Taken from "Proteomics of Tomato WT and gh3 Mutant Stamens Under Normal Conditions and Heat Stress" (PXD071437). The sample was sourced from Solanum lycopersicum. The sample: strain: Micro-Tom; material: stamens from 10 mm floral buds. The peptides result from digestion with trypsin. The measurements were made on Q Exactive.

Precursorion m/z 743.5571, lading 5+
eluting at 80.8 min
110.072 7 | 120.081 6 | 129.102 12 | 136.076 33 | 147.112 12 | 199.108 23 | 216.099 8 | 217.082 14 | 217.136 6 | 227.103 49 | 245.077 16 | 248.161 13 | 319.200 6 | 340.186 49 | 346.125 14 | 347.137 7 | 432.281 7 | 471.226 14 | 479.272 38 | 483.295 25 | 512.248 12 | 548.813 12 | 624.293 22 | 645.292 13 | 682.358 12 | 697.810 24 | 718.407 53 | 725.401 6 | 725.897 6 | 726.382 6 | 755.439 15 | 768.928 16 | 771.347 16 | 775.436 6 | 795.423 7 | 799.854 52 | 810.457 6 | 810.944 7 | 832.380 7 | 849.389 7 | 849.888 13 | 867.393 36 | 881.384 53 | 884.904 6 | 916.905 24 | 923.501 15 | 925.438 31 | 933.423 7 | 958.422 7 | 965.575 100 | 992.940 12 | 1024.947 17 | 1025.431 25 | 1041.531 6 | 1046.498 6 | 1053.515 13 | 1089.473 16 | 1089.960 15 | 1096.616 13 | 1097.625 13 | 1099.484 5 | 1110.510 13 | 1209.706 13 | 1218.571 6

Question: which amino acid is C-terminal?
The residue is lysine (K).

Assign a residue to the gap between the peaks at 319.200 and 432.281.
Peak-to-peak difference 113.081; matches leucine or isoleucine (L/I), residue mass 113.084.

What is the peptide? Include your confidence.
1) RPEEIGAGDQGHM[Oxidation]FGYATDETPELMPLSHVLATK (0.99)

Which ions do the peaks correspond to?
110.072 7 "immonium H" | 120.081 6 "immonium F" | 129.102 12 "y1-H2O" | 136.076 33 "immonium Y" | 147.112 12 "y1" | 199.108 23 "internal TP" | 216.099 8 "?" | 217.082 14 "internal TD" | 217.136 6 "?" | 227.103 49 "internal PE" | 245.077 16 "internal DE" | 248.161 13 "y2" | 319.200 6 "y3" | 340.186 49 "internal PEL" | 346.125 14 "internal TDE" | 347.137 7 "?" | 432.281 7 "y4" | 471.226 14 "internal PELM" | 479.272 38 "y13+++" | 483.295 25 "y9++" | 512.248 12 "b4" | 548.813 12 "y10++" | 624.293 22 "b12++" | 645.292 13 "b18+++" | 682.358 12 "b6" | 697.810 24 "b13++" | 718.407 53 "y13++" | 725.401 6 "?" | 725.897 6 "?" | 726.382 6 "?" | 755.439 15 "y7" | 768.928 16 "y14++" | 771.347 16 "b14++" | 775.436 6 "?" | 795.423 7 "?" | 799.854 52 "b15++" | 810.457 6 "?" | 810.944 7 "?" | 832.380 7 "?" | 849.389 7 "?" | 849.888 13 "?" | 867.393 36 "?" | 881.384 53 "b16++" | 884.904 6 "?" | 916.905 24 "b17++" | 923.501 15 "?" | 925.438 31 "b9" | 933.423 7 "?" | 958.422 7 "b18-H2O++" | 965.575 100 "y9" | 992.940 12 "?" | 1024.947 17 "b19++" | 1025.431 25 "?" | 1041.531 6 "?" | 1046.498 6 "?" | 1053.515 13 "b10" | 1089.473 16 "b20++" | 1089.960 15 "?" | 1096.616 13 "y10" | 1097.625 13 "y10 13C" | 1099.484 5 "?" | 1110.510 13 "b11" | 1209.706 13 "y11" | 1218.571 6 "?"

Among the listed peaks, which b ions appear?
b4, b6, b9, b10, b11, b12, b13, b14, b15, b16, b17, b18, b19 and b20.